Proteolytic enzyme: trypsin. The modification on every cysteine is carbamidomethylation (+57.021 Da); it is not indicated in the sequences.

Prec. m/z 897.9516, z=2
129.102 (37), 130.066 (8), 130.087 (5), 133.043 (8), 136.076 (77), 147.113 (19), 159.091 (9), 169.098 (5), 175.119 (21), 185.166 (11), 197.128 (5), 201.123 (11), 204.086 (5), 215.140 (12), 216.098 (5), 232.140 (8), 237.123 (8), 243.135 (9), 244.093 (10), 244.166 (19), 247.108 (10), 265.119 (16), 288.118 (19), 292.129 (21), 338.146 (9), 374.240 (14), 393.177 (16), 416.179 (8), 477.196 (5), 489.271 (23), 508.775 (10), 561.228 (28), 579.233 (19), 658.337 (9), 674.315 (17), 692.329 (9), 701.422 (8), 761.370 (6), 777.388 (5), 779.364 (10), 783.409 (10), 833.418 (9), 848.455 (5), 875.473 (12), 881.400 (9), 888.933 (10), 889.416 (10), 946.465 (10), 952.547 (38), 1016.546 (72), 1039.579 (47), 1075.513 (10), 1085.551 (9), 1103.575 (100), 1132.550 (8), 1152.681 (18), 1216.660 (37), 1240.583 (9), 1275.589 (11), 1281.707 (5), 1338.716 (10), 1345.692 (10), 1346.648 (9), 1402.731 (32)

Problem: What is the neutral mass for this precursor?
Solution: 1793.889 Da, i.e. (m/z − 1.00728) × 2.

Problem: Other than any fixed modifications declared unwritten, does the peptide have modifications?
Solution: Yes: oxidation on M11.

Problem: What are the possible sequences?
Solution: GAYTGEISPAM[Oxidation]LVDAGVK
Confidence: 0.99

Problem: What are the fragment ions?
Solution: 1103.58: y11; 136.08: Y immonium; 1016.55: y10; 1039.58: y11-CH4SO; 952.55: y10-CH4SO; 1216.66: y12; 129.10: y1-H2O; 1402.73: y14; 561.23: b6-H2O; 489.27: y5; 292.13: b3; 579.23: b6; 288.12: int(TGE); 147.11: y1; 674.32: b7-H2O; 265.12: int(YT); 393.18: b4; 374.24: y4; 215.14: int(EI-CO); 201.12: int(IS); 508.78: y10++; 1345.69: y13; 247.11: int(YT-H2O); 779.36: b8; 244.09: int(DAG); 888.93: p-H2O++; 243.14: int(EI); 1085.55: y11-H2O; 692.33: b7; 237.12: int(YT-CO); 701.42: y7; 130.09: y1-NH3; 1281.71: y13-CH4SO; 169.10: int(PA); 848.46: y8

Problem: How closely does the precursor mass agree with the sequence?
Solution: The calculated m/z equals 897.9508; accordingly, the error equals +0.9 ppm.